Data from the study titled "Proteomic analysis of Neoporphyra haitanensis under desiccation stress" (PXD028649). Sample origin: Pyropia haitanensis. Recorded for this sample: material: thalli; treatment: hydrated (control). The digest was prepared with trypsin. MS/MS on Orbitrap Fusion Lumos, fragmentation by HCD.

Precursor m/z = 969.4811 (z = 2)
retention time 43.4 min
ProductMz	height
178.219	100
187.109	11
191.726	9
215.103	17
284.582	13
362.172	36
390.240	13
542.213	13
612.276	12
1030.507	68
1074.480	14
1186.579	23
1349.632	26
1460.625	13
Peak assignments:
  187.109 a2
  215.103 b2
  362.172 b3
  390.240 y4
  542.213 int. PDEEA
  1030.507 y10
  1186.579 y12
  1349.632 y13
Plausible peptides:
  DVFVQYGVPDEEAVTAAK (confidence 0.90)
Modifications: none | Formula: C87H132N20O30 | Calculated monoisotopic mass: 1936.9418 Da | Precursor error: +3.0 ppm | Share of listed intensity explained: 56% | Bonds covered: 6 of 17 | Protein: Uncharacterized protein (I4F81_011886, A0ACC3CHN7) | Residues: 110-127 | Measured neutral mass: 1936.948 Da | Order taken from the database: D1-V2, V4-Q5, G7-V8, P9-V14, T15-K18